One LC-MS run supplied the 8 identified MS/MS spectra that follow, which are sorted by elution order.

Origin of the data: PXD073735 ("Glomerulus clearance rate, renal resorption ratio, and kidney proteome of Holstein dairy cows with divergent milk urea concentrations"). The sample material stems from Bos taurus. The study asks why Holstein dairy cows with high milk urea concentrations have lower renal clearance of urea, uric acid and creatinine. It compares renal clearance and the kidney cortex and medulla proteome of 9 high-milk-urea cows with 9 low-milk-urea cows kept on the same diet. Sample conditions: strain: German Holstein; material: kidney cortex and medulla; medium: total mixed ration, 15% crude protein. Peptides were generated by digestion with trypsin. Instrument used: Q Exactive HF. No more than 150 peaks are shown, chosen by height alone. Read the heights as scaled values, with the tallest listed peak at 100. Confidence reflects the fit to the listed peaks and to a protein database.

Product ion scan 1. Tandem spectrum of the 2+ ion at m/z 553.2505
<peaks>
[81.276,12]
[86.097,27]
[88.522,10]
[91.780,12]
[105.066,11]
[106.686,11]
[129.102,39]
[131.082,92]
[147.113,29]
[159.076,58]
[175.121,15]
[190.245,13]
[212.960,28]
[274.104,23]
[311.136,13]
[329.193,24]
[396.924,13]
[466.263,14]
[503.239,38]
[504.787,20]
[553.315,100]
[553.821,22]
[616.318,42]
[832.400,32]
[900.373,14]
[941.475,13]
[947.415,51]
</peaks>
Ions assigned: a2+ 131.082 | b2+ 159.076 | y8+ 947.415 | y5+ 616.318 | y4+ 503.239 | y7+ 832.400 | L/I immonium 86.097 | y3+ 329.193 | b3+ 274.104 | y1+ 175.121
Sequences that fit: {"SADSELC(pam)GPR": 0.99}
Formula: C43H72N14O18S; Neutral mass: 1104.486 Da; Order not shown by the fragments: S1-A2, S4-E5, G8-P9

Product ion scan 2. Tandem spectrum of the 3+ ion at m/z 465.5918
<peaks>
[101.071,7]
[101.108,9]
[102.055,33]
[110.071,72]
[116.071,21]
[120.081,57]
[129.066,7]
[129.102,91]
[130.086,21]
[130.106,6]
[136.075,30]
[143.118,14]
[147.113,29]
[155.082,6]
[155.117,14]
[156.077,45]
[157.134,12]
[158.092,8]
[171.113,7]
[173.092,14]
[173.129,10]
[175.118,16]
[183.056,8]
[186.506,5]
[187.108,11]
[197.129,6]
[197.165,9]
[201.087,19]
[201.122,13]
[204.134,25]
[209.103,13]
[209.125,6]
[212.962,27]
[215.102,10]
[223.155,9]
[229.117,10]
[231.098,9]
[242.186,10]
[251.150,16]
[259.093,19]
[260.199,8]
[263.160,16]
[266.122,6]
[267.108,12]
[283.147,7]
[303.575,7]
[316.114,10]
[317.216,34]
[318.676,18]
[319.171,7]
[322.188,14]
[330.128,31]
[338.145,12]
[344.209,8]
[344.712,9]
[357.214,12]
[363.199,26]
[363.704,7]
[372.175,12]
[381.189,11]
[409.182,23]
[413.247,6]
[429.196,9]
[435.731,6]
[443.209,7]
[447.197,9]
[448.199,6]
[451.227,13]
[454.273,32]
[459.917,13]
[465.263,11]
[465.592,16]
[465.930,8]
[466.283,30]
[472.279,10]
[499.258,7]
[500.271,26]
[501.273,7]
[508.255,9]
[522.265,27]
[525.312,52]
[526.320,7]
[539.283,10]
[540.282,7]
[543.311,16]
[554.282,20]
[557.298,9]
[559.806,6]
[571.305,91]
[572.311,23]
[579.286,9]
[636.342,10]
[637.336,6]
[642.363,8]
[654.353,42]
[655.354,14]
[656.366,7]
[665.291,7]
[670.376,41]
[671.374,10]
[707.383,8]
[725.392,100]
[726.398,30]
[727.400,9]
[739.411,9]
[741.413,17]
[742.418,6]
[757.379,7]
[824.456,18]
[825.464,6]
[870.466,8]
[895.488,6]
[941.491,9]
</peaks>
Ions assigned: y7+ 725.392 | y1-H2O+ 129.102 | b5+ 571.305 | H immonium 110.071 | y5+ 525.312 | y6+ 654.353 | b6+ 670.376 | y3+ 317.216 | E immonium 102.055 | y4+ 454.273 | internal-DE(me)A 330.128 | y7+ isotope 726.398 | y1+ 147.113 | b4+ 500.271 | y7++ 363.199 | y2+ 204.134 | b5+ isotope 572.311 | internal-AEAH 409.182 | y1-NH3+ 130.086 | b5-NH3+ 554.282 | internal-AE 201.087 | internal-DE(me) 259.093 | y8+ 824.456 | y6-H2O++ 318.676 | b7+ 741.413 | a5+ 543.311 | internal-HL 251.150 | y5++ 263.160 | precursor+++ 465.592 | internal-AHL 322.188 | y6+ isotope 655.354 | internal-AV-CO 143.118 | internal-AE-CO 173.092 | internal-EAHL 451.227 | internal-LD-CO 201.122 | internal-AH 209.103 | precursor-NH3+++ 459.917 | internal-LDE(me) 372.175 | internal-EAH 338.145 | b3+ 357.214 | y2-NH3+ 187.108 | y6-H2O+ 636.342 | internal-E(me)A 215.102 | b2+ 242.186 | internal-LD 229.117 | a4+ 472.279 | b6+ isotope 671.374 | internal-DE(me)AV 429.196 | internal-HL-CO 223.155 | a1+ 101.108 | b9+ 941.491 | internal-DE(me)-CO 231.098 | y7+ 2nd isotope 727.400 | y7-H2O+ 707.383 | b8+ 870.466 | precursor+++ isotope 465.930 | b4+ isotope 501.273 | internal-LDE(me)A 443.209 | y5+ isotope 526.320 | internal-AV 171.113 | y7++ isotope 363.704 | y6-NH3++ 319.171 | y9+ 895.488 | y8+ isotope 825.464 | y1-H2O+ isotope 130.106 | b8++ 435.731 | b7+ isotope 742.418 | y6-NH3+ 637.336
Sequences that fit: {"KLDE(me)AVAEAHLGK": 0.90}
Formula: C61H103N17O20; Protein match: Adenosylhomocysteinase (AHCY, Q3MHL4); Neutral mass: 1393.754 Da; Order not shown by the fragments: K1-L2

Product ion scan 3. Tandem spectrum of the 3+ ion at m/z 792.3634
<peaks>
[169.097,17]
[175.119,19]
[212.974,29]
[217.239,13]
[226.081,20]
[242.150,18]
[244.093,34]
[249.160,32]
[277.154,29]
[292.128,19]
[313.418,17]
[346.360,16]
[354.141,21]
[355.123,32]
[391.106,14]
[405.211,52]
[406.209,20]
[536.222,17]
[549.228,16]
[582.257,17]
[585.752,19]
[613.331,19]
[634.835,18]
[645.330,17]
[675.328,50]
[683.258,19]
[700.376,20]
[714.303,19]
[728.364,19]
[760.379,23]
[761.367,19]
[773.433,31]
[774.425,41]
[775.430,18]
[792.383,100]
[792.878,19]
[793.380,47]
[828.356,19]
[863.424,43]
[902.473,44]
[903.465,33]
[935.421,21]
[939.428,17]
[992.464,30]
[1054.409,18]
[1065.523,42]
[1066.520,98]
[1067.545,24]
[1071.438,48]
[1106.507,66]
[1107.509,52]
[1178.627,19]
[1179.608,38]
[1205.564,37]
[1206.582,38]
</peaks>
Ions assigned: y9+ 1106.507 | y9+ isotope 1107.509 | b9+ 1071.438 | y7+ 863.424 | y10+ 1205.564 | b2+ 244.093 | b3-NH3+ 355.123 | y8+ 992.464 | b3-H2O+ 354.141 | b2-H2O+ 226.081 | y6+ 700.376 | b7+ 828.356 | b6+ 714.303 | y5+ 613.331 | b9-NH3+ 1054.409 | b5-NH3+ 582.257
Sequences that fit: {"QN(deam)QVQDNENVVNEYSSHLEK": 0.85, "Q(deam)NQVQDNENVVNEYSSHLEK": 0.10, "QNQ(deam)VQDNENVVNEYSSHLEK": 0.05}
The doubt is over which residue is modified.
Formula: C98H151N29O40; Protein match: Fibrinogen beta chain (FGB, P02676); Neutral mass: 2374.068 Da; Order not shown by the fragments: Q1-N2, Q3-D6, E8-N9, S16-K20

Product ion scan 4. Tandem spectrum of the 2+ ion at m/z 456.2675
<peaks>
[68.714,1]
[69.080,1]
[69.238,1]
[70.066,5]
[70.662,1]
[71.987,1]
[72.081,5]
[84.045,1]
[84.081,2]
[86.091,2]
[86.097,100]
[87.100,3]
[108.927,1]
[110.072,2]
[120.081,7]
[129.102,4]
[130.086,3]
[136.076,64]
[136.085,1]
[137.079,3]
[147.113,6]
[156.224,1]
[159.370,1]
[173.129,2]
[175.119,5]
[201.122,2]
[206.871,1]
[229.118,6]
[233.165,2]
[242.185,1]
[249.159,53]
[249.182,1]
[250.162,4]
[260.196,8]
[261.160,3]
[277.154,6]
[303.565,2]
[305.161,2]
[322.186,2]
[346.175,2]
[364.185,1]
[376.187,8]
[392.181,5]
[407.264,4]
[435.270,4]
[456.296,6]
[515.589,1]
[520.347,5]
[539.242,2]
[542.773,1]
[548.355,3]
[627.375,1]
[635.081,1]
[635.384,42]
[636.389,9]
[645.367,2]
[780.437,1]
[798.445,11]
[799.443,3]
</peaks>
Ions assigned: L/I immonium 86.097 | Y immonium 136.076 | a2+ 249.159 | y5+ 635.384 | y6+ 798.445 | y5+ isotope 636.389 | internal-DLF 376.187 | y2+ 260.196 | F immonium 120.081 | b2+ 277.154 | internal-DL 229.118 | y1+ 147.113 | y4+ 520.347 | b3+ 392.181 | y1-H2O+ 129.102 | a2+ isotope 250.162 | y3+ 407.264 | y6+ isotope 799.443 | Y immonium isotope 137.079 | L/I immonium isotope 87.100 | y1-NH3+ 130.086 | internal-LF 261.160 | K-NH3 immonium 84.081 | internal-DL-CO 201.122 | internal-LF-CO 233.165 | a3+ 364.185 | y2-H2O+ 242.185 | y6-H2O+ 780.437
Sequences that fit: {"LYDLFLK": 0.85}
Formula: C46H70N8O11; Neutral mass: 910.520 Da; Order not shown by the fragments: none

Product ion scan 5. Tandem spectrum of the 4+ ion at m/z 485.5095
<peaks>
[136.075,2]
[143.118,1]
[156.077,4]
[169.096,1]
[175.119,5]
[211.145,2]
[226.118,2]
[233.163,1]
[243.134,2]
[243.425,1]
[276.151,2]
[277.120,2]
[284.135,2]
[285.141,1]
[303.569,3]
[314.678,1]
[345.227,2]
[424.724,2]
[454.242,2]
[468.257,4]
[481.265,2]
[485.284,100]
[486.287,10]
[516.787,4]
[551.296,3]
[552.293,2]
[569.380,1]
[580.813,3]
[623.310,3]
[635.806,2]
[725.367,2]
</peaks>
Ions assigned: b9++ 516.787 | y1+ 156.077 | b10++ 580.813 | y6+ 551.296 | b7++ 424.724 | y3+ 284.135 | b8++ 481.265 | y5+ 454.242 | y6++ 276.151 | a2+ 233.163
Sequences that fit: {"IFHEALHLAQVEPAVGAH": 0.90}
Formula: C89H135N25O24; Protein match: Haloacid dehalogenase-like hydrolase domain-containing protein 3 (HDHD3, Q5E9D6); Neutral mass: 1938.009 Da; Order not shown by the fragments: I1-H7, V11-E12, A14-V15, G16-A17

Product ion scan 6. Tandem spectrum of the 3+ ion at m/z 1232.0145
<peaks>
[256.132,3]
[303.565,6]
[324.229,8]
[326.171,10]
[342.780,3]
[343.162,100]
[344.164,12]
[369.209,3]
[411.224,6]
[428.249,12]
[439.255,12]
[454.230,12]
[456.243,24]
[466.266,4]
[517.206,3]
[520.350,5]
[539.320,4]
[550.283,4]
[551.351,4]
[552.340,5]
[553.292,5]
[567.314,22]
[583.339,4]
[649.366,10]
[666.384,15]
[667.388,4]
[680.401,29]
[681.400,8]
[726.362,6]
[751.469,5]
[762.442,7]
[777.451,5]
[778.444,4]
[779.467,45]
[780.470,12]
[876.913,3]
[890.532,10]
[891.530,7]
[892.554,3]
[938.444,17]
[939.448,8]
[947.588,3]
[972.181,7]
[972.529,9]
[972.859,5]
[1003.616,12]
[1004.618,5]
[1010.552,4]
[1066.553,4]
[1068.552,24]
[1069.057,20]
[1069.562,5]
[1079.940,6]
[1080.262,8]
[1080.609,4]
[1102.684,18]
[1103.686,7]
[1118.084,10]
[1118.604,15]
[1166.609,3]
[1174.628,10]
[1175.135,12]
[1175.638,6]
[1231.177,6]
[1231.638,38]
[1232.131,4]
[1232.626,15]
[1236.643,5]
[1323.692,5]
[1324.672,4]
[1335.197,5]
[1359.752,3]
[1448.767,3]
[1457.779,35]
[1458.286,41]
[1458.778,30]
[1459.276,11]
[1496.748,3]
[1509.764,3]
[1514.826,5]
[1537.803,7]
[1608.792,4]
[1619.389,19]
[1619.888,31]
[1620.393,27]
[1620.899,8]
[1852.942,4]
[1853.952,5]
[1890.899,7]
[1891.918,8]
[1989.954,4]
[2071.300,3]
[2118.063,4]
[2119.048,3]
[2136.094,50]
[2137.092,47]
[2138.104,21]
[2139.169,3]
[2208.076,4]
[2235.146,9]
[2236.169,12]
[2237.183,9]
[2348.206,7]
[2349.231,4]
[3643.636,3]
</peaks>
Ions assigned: b3+ 343.162 | y20+ 2136.094 | y20+ isotope 2137.092 | b7+ 779.467 | y27++ isotope 1458.286 | y27++ 1457.779 | y30++ isotope 1619.888 | y27++ 2nd isotope 1458.778 | y30++ 2nd isotope 1620.393 | y20++ 1068.552 | b4+ 456.243 | internal-PVEQL 567.314 | y20+ 2nd isotope 2138.104 | y20++ isotope 1069.057 | y30++ 1619.389 | y8+ 938.444 | b6+ 666.384 | internal-LPVE 439.255 | internal-PVEQ 454.230 | b7+ isotope 780.470 | a4+ 428.249 | y22++ isotope 1175.135 | b3+ isotope 344.164 | y27++ 3rd isotope 1459.276 | internal-PVE 326.171 | y22++ 1174.628 | y21++ 1118.084 | y21+ 2235.146 | y8+ isotope 939.448 | internal-IPL 324.229 | y30++ 3rd isotope 1620.899 | y14+ 1537.803 | b7-NH3+ 762.442 | y6+ 726.362 | y22++ 2nd isotope 1175.638 | a7+ 751.469 | internal-PLLPV 520.350 | y20++ 2nd isotope 1069.562 | y11+ 1236.643 | b5+ 553.292 | b6+ isotope 667.388 | b20-NH3+ 2139.169 | y27-H2O++ 1448.767
Sequences that fit: {"DINIPLLPVEQLIVPADTTLTLSGLKPDTTYDVK at M+1": 0.90}
Formula: C168H278N38O54; Protein match: Receptor-type tyrosine-protein phosphatase delta (PTPRD, A0A3Q1LUB1); Neutral mass: 3693.022 Da (M+1 peak); Order not shown by the fragments: D1-N3, P8-L12, P15-L20, T21-S23, G24-K26, P27-D28, T29-K34

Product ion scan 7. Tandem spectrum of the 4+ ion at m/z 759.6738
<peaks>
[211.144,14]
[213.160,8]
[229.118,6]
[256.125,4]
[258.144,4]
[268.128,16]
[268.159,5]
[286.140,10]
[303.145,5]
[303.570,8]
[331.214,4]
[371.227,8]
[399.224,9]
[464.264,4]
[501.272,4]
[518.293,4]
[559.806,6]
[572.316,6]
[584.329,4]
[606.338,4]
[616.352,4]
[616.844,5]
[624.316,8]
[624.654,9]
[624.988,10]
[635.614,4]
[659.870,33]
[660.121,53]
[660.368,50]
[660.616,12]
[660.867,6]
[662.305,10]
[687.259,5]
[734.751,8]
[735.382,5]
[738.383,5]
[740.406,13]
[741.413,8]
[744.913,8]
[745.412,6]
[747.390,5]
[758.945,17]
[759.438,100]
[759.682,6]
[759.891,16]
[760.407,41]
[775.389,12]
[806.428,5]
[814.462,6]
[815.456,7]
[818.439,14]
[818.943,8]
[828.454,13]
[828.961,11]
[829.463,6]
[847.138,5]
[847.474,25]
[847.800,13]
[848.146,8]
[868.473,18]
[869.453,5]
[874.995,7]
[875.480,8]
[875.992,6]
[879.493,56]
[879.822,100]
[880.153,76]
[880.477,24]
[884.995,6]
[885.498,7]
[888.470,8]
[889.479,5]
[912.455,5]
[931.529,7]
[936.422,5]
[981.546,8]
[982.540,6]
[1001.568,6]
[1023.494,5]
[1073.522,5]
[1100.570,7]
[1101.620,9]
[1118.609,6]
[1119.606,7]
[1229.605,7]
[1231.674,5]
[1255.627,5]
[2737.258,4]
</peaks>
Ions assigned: y23+++ isotope 879.822 | y23+++ 2nd isotope 880.153 | y23+++ 879.493 | y22+++ isotope 847.474 | y7+ 868.473 | b3-H2O+ 268.128 | y13++ 818.439 | y6+ 740.406 | b3+ 286.140 | b4+ 399.224 | a4+ 371.227 | y12++ 744.913 | y8+ 981.546 | y6+ isotope 741.413 | y13++ isotope 818.943 | y14++ 874.995 | y9+ isotope 1119.606 | y15++ 931.529 | y12++ isotope 745.412 | y9++ 559.806 | y9+ 1118.609 | y22+++ 847.138 | b8+ 747.390 | y10+ 1231.674 | y10++ 616.352 | a3+ 258.144 | internal-IFKE 518.293
Sequences that fit: {"TSPLPPGPSPEIIIFKELHLQGFVVYR at M+1": 0.99}
Formula: C145H224N34O37; Protein match: Prostaglandin reductase 1 (PTGR1, F1N2W0); Neutral mass: 3034.666 Da (M+1 peak); Order not shown by the fragments: T1-P3, P6-P8, S9-I12, K16-E17, G22-R27

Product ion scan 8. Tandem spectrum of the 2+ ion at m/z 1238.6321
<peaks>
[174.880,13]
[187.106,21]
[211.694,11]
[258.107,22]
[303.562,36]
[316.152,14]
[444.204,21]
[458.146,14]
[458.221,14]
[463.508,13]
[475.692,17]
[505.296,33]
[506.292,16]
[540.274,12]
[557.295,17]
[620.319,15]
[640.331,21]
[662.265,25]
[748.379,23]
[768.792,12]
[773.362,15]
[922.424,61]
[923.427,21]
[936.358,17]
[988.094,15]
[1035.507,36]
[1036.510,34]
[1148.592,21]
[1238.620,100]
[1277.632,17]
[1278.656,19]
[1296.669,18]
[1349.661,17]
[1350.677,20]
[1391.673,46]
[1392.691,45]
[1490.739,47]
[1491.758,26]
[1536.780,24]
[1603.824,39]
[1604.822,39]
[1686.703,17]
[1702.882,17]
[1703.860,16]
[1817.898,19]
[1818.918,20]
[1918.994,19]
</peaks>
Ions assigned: y9+ 922.424 | y14+ 1490.739 | y13+ 1391.673 | y15+ 1603.824 | y15+ isotope 1604.822 | y10+ 1035.507 | y10+ isotope 1036.510 | y5+ 505.296 | y8+ 748.379 | internal-EQ 258.107 | b2+ 187.106 | y9+ isotope 923.427 | b6-H2O+ 640.331 | y11+ 1148.592 | b4+ 444.204 | b5+ 557.295 | y12+ 1277.632 | y16+ 1702.882 | y6+ 620.319 | b7+ 773.362 | internal-QLTD 458.221 | b3+ 316.152
Sequences that fit: {"SVEQLTDVLVNEILC(pam)GADGTSIK at M+1": 0.99}
Formula: C105H179N27O39S; Protein match: N-acetyltaurine hydrolase (PTER, A6QLJ8); Neutral mass: 2475.250 Da (M+1 peak); Order not shown by the fragments: S1-V2, T6-D7, G16-A17, G19-K23